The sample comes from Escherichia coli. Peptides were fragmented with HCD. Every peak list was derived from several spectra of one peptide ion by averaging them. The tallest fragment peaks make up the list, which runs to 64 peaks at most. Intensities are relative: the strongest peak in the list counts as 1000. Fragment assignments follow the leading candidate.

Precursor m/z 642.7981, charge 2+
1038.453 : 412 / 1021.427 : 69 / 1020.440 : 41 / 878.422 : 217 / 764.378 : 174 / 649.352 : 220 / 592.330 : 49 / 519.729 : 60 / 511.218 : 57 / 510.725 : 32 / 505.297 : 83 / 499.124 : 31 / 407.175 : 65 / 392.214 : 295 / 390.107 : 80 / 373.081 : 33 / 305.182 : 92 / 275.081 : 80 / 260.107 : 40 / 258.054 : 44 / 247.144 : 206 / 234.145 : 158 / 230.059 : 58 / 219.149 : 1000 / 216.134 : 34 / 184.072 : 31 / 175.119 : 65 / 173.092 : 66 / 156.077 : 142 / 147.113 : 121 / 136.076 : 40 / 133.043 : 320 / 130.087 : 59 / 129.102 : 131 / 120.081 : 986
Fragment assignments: 147.113 [y1 +K]; 234.145 [y2 +S]; 305.182 [y3 +A]; 392.214 [y4 +S]; 505.297 [y5 +I]; 592.330 [y6 +S]; 649.352 [y7 +G]; 764.378 [y8 +D]; 878.422 [y9 +N]; 1038.453 [y10 +C[+57.0215]]; 519.729 [y10²⁺]; 247.144 [b2 +FV]; 407.175 [b3 +C[+57.0215]]; 129.102 [y1-H2O]; 130.087 [y1-NH3]; 216.134 [y2-H2O]; 1020.440 [y10-H2O]; 1021.427 [y10-NH3]; 510.725 [y10-H2O²⁺]; 511.218 [y10-NH3²⁺]; 219.149 [a2]; 260.107 [internal VC[+57.0215]]; 275.081 [internal C[+57.0215]N]; 390.107 [internal C[+57.0215]ND]; 120.081 [imm F]; 133.043 [imm C(cam)]
Best candidate: FVC[+57.0215]NDGSISASK, confident, 99%
Mods: carbamidomethylation on C3 | Calculated mass: 1283.5816 Da | Bond coverage: 10 of 11 | Protein match: Uncharacterized protein YdcA (ydcA, P0ACW4) | Location: 41-52 | Order not shown by the fragments: F1-V2